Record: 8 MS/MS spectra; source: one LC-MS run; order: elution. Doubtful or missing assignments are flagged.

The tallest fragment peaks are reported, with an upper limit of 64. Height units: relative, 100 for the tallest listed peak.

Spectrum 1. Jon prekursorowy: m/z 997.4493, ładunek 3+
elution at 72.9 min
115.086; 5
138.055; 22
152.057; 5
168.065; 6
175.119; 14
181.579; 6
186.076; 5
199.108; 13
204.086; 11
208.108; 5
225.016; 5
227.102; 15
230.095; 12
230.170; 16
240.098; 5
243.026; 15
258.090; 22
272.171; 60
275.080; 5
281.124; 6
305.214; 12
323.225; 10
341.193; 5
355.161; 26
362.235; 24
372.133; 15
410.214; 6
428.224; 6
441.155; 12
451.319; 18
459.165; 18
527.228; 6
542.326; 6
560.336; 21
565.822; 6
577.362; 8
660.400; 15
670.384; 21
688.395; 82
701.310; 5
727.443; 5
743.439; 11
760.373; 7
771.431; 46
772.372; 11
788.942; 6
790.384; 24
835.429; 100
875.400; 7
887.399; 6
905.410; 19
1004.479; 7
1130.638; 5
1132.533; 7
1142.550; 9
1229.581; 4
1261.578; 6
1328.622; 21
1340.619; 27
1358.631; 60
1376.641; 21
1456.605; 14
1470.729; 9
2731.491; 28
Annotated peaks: 175.119 [y1 +R], 272.171 [y2 +P], 1456.605 [y12], 362.235 [b1 +[+304.2071]-G], 560.336 [b3 +PT], 688.395 [b4 +Q], 835.429 [b5 +M[+15.9949]], 341.193 [y3-H3PO4], 428.224 [y4-H3PO4], 790.384 [y7-H3PO4], 905.410 [y8-H3PO4], 1004.479 [y9-H3PO4], 1132.533 [y10-H3PO4], 1261.578 [y11-H3PO4], 1358.631 [y12-H3PO4], 542.326 [b3-H2O], 670.384 [b4-H2O], 771.431 [b5-CH4SO], 1142.550 [b8-CH4SO], 1229.581 [b9-CH4SO], 1470.729 [b11-CH4SO], 660.400 [a4], 199.108 [int(PT)], 227.102 [int(PE)], 230.095 [int(PC[+57.0215]-CO)], 258.090 [int(PC[+57.0215])], 275.080 [int(C[+57.0215]N)], 355.161 [int(QPE)], 372.133 [int(PC[+57.0215]N)], 459.165 [int(PC[+57.0215]NS)], 305.214 [intact tag]
Sequence: [+304.2071]-GPTQM[+15.9949]PC[+57.0215]NSLQPEQVDSFQSS[+79.9663]PR
Match confidence: good, 95%
Other candidates: none found
Mass error: -0.4 ppm
Bond coverage: 7 of 22
Protein match: Proliferation marker protein Ki-67 (Mki67, E9PVX6)
Position in protein: 2760-2782
Neutral mass: 2989.326 Da

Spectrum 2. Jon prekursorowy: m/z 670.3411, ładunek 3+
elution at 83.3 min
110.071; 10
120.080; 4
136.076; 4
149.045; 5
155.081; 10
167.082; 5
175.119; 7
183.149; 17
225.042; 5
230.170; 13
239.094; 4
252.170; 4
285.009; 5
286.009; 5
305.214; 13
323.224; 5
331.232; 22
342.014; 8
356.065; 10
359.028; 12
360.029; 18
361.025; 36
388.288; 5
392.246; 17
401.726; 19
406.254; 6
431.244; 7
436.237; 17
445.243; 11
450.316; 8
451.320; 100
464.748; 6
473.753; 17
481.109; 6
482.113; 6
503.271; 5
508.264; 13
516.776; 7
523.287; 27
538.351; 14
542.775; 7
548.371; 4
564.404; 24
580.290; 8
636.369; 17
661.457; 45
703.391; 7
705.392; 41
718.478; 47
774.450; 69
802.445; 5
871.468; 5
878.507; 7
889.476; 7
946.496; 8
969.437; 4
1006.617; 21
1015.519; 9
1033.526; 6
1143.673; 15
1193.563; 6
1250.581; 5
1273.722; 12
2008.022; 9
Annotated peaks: 451.320 [y1 +K[+304.2071]], 564.404 [y2 +I], 661.457 [y3 +P], 331.232 [y3(2+)], 718.478 [y4 +G], 878.507 [y5 +C[+57.0215]], 392.246 [b1 +[+304.2071]-S], 523.287 [b2 +M], 636.369 [b3 +L], 431.244 [y5-NH3(2+)], 503.271 [y7-NH3(2+)], 705.392 [b4-H3PO4], 802.445 [b5-H3PO4], 889.476 [b6-H3PO4], 969.437 [b6-H2O], 946.496 [b7-H3PO4], 1033.526 [b8-H3PO4], 1193.563 [b9-H3PO4], 1250.581 [b10-H3PO4], 155.081 [int(GP)], 305.214 [intact tag]
Sequence: [+304.2071]-SMLS[+79.9663]PSGSC[+57.0215]GPIK[+304.2071]
Match confidence: firm, 99%
Other candidates: none found
Mass error: -0.3 ppm
Bond coverage: 8 of 12
Protein match: General transcription factor II-I (Gtf2i, Q9ESZ8)
Position in protein: 207-219
Neutral mass: 2008.001 Da

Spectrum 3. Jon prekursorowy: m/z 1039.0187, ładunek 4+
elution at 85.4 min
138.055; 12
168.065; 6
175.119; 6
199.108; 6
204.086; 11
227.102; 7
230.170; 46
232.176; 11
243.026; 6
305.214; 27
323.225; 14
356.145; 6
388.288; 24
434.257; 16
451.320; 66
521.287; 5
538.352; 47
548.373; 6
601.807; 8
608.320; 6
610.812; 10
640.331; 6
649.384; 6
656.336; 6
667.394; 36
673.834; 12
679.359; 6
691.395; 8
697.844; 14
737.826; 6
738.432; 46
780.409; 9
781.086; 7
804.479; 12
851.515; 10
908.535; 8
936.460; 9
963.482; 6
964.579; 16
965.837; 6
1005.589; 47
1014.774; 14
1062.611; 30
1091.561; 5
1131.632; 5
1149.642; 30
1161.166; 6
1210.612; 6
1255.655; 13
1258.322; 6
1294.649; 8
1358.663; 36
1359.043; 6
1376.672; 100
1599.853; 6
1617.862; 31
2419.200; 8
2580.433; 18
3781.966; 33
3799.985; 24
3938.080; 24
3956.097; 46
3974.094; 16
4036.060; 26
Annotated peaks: 451.320 [y1 +K[+304.2071]], 538.352 [y2 +S], 667.394 [y3 +E], 738.432 [y4 +A], 851.515 [y5 +L], 908.535 [y6 +G], 1005.589 [y7 +P], 1062.611 [y8 +G], 1149.642 [y9 +S], 1617.862 [y13], 1161.166 [y17(2+)], 434.257 [b1 +[+304.2071]-E], 521.287 [b2 +S], 608.320 [b3 +S], 679.359 [b4 +A], 780.409 [b5 +T], 649.384 [y3-H2O], 1131.632 [y9-H2O], 1599.853 [y13-H2O], 936.460 [b7-H3PO4], 610.812 [b9-H3PO4(2+)], 737.826 [b11-H3PO4(2+)], 356.145 [int(PEE)], 964.579 [int(PYGTLK[+304.2071])], 305.214 [intact tag]
Sequence: [+304.2071]-ESSATS[+79.9663]SQRSS[+79.9663]PYGTLK[+304.2071]PEEISGPGLAESK[+304.2071]
Match confidence: tentative, 40%
Other candidates: [+304.2071]-ESSATSS[+79.9663]QRSS[+79.9663]PYGTLK[+304.2071]PEEISGPGLAESK[+304.2071] (speculative, 25%); [+304.2071]-ESSATS[+79.9663]SQRS[+79.9663]SPYGTLK[+304.2071]PEEISGPGLAESK[+304.2071] (speculative, 10%); [+304.2071]-ESSATSS[+79.9663]QRS[+79.9663]SPYGTLK[+304.2071]PEEISGPGLAESK[+304.2071] (speculative, 5%)
Localization is not certain.
Neutral mass: 4152.046 Da

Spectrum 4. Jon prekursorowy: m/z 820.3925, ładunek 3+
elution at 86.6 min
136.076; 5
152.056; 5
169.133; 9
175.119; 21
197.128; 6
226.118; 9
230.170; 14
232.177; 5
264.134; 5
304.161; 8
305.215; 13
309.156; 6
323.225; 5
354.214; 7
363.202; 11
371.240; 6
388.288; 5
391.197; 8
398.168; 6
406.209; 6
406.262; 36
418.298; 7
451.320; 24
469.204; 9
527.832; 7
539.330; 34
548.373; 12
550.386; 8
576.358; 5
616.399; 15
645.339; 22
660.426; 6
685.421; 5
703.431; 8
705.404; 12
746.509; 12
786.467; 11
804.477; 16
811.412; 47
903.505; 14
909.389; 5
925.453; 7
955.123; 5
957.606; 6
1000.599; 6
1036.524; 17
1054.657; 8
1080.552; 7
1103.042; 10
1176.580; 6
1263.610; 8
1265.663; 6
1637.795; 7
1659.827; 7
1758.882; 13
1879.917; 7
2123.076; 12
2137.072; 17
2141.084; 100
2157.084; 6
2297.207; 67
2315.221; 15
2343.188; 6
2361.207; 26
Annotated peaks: 175.119 [y1 +R], 304.161 [y2 +E], 645.339 [y5 +PMI], 909.389 [y7 +PS[+79.9663]], 406.262 [b1 +[+304.2071]-T], 616.399 [b3 +PI], 703.431 [b4 +S], 804.477 [b5 +T], 1000.599 [b7 +PV], 811.412 [y7-H3PO4], 406.209 [y7-H3PO4(2+)], 1036.524 [y9-H3PO4], 685.421 [b4-H2O], 786.467 [b5-H2O], 305.215 [intact tag]
Sequence: [+304.2071]-TPISTPVSGT[+79.9663]PQPS[+79.9663]PMIER
Match confidence: fair, 75%
Other candidates: [+304.2071]-TPISTPVS[+79.9663]GTPQPS[+79.9663]PMIER (speculative, 20%)
Localization is not certain.
Protein match: BAR/IMD domain-containing adapter protein 2-like 1 (Baiap2l1, Q9DBJ3)
Position in protein: 248-266
Neutral mass: 2458.156 Da

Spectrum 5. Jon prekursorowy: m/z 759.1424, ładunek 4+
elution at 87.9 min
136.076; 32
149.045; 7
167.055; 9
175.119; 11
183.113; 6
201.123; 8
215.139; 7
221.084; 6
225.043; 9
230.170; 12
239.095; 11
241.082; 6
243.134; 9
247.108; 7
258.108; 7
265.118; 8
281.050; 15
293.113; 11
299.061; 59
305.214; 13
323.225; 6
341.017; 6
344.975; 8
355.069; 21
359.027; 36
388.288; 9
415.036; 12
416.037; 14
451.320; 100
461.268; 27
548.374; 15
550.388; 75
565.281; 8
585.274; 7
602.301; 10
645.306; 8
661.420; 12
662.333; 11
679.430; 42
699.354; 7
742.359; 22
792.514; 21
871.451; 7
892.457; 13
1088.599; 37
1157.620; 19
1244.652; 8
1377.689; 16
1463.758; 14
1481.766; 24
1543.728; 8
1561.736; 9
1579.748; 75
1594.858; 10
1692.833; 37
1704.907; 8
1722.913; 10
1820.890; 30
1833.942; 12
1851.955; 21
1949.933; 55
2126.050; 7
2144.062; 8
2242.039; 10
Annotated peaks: 451.320 [y1 +K[+304.2071]], 550.388 [y2 +V], 679.430 [y3 +E], 792.514 [y4 +L], 1088.599 [b4], 1377.689 [b7 +SSD], 1579.748 [b9 +SD], 1692.833 [b10 +L], 1820.890 [b11 +Q], 1949.933 [b12 +E], 2242.039 [b14 +YE], 661.420 [y3-H2O], 461.268 [b2-H3PO4], 1157.620 [b5-H2O], 1244.652 [b6-H2O], 1481.766 [b9-H3PO4], 1561.736 [b9-H2O], 1594.858 [b10-H3PO4], 1722.913 [b11-H3PO4], 1851.955 [b12-H3PO4], 2144.062 [b14-H3PO4], 215.139 [int(EL-CO)], 243.134 [int(EL)], 258.108 [int(QE)], 265.118 [int(EY-CO)], 293.113 [int(EY)], 136.076 [imm Y], 305.214 [intact tag]
Sequence: [+304.2071]-SS[+79.9663]PK[+304.2071]SSDSDLQEYELEVK[+304.2071]
Match confidence: good, 90%
Other candidates: none found
Mass error: -0.3 ppm
Bond coverage: 10 of 17
Protein match: Fibronectin type III domain-containing protein 3B (Fndc3b, Q6NWW9)
Position in protein: 256-273
Neutral mass: 3032.540 Da

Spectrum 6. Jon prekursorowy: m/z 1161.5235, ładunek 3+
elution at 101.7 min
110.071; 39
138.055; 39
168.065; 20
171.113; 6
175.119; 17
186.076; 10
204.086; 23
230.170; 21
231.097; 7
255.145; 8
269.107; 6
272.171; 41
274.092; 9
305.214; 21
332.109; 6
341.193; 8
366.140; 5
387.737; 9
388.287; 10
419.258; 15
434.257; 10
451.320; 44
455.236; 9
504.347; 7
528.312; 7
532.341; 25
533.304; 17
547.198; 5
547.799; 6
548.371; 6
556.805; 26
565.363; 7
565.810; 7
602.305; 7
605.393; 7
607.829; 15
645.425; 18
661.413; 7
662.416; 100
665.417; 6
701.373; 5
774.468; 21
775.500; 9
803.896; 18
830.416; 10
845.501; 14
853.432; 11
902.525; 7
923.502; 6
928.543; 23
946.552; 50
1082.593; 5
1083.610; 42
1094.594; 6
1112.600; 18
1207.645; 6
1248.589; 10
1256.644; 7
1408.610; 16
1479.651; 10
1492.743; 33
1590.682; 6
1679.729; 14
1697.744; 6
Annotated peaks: 175.119 [y1 +R], 272.171 [y2 +P], 419.258 [b1 +[+304.2071]-N], 532.341 [b2 +I], 645.425 [b3 +I], 774.468 [b4 +E], 845.501 [b5 +A], 946.552 [b6 +T], 1083.610 [b7 +H], 607.829 [b8(2+) +M], 1492.743 [b10 +YD], 803.896 [b11(2+) +N], 853.432 [b12(2+) +V], 255.145 [y2-NH3], 341.193 [y3-H3PO4], 455.236 [y4-H3PO4], 602.305 [y5-H3PO4], 701.373 [y6-H3PO4], 830.416 [y7-H3PO4], 1248.589 [y11-H3PO4], 1408.610 [y12-H3PO4], 1479.651 [y13-H3PO4], 1679.729 [y15-H3PO4], 928.543 [b6-H2O], 533.304 [b7-H2O(2+)], 504.347 [a2], 171.113 [int(VA)], 231.097 [int(TE)], 269.107 [int(HM)], 547.198 [int(HMYD)], 110.071 [imm H], 305.214 [intact tag]
Sequence: [+304.2071]-NIIEATHMYDNVAEAC[+57.0215]STTEEVFNS[+79.9663]PR
Match confidence: firm, 99%
Other candidates: none found
Mass error: -0.1 ppm
Bond coverage: 13 of 26
Protein match: Rho GTPase-activating protein 35 (Arhgap35, Q91YM2)
Position in protein: 946-972
Neutral mass: 3481.549 Da

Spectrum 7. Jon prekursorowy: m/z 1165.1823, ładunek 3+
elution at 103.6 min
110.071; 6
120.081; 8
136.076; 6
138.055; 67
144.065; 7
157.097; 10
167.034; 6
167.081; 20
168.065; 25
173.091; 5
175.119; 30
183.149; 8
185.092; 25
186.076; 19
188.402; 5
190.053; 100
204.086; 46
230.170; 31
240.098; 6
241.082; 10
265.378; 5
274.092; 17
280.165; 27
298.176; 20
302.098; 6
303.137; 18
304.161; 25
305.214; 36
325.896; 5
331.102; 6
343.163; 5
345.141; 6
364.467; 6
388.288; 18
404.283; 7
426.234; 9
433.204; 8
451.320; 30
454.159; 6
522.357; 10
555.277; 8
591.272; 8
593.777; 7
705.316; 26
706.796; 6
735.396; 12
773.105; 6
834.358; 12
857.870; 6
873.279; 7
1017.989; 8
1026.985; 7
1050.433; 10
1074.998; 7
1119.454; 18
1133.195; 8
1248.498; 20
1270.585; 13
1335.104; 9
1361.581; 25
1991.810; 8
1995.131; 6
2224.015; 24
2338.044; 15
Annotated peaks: 175.119 [y1 +R], 304.161 [y2 +E], 433.204 [y3 +E], 591.272 [y5 +SA], 705.316 [y7 +GG], 834.358 [y8 +E], 1050.433 [y10 +SE], 190.053 [b1 +[+42.0106]-M[+15.9949]], 303.137 [b2 +L], 1017.989 [b15(2+)], 1119.454 [y11-H3PO4], 1248.498 [y12-H3PO4], 1361.581 [y13-H3PO4], 2224.015 [y18-H3PO4], 280.165 [int(LPS-H2O)], 298.176 [int(LPS)], 302.098 [int(GDE)], 345.141 [int(QES)], 426.234 [int(PSLQ)], 555.277 [int(PSLQE)], 305.214 [intact tag]
Sequence: [+42.0106]-M[+15.9949]LPSLQESLDGDEK[+304.2071]ELES[+79.9663]SEEGGSAEER
Match confidence: good, 85%
Other candidates: none found
Mass error: -1.4 ppm
Bond coverage: 10 of 27
Neutral mass: 3492.525 Da

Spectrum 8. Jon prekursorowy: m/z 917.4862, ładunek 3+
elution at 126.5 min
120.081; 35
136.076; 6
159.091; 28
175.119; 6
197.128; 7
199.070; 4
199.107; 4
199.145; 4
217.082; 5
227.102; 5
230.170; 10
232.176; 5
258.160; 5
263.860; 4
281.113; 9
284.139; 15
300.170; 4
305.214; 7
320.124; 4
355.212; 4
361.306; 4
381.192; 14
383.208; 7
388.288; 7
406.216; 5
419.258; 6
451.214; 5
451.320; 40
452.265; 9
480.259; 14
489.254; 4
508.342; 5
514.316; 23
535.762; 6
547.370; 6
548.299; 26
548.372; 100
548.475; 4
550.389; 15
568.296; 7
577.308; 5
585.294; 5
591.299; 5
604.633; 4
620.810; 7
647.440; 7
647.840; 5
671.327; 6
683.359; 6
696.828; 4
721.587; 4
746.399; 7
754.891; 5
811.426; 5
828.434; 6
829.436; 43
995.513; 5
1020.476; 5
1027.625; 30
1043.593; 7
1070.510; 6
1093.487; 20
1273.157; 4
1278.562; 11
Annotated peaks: 451.320 [y1 +K[+304.2071]], 548.372 [y2 +P], 647.440 [y3 +V], 1027.625 [y6 +PPW], 514.316 [y6(2+)], 419.258 [b1 +[+304.2071]-N], 548.299 [b2 +E], 746.399 [b4 +PT], 829.436 [b5-H3PO4], 1093.487 [b7-H2O], 197.128 [int(VP)], 199.107 [int(PT)], 227.102 [int(EP)], 284.139 [int(PW)], 300.170 [int(WL)], 381.192 [int(PPW)], 383.208 [int(PWV)], 480.259 [int(PPWV)], 577.308 [int(PPWVP)], 159.091 [imm W], 305.214 [intact tag]
Sequence: [+304.2071]-NEPTT[+79.9663]PSWLAEIPPWVPK[+304.2071]
Match confidence: good, 85%
Other candidates: none found
Mass error: -0.4 ppm
Bond coverage: 7 of 17
Protein match: Microtubule-associated protein 1A (Map1a, Q9QYR6)
Position in protein: 1802-1819
Neutral mass: 2749.437 Da

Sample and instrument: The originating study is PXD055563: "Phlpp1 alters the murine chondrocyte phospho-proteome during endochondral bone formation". Origin (species): Mus musculus. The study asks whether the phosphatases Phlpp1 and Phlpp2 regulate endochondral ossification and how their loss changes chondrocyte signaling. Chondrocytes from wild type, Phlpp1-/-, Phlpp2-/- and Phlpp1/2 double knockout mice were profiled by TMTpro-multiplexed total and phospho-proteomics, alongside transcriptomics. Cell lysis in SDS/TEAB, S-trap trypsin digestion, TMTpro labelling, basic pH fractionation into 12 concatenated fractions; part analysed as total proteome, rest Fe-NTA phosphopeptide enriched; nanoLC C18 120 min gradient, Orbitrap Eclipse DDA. The sample: material: chondrocytes; extract: phosphopeptide enriched (Fe-NTA); fraction: 04. The proteins underwent trypsin digestion.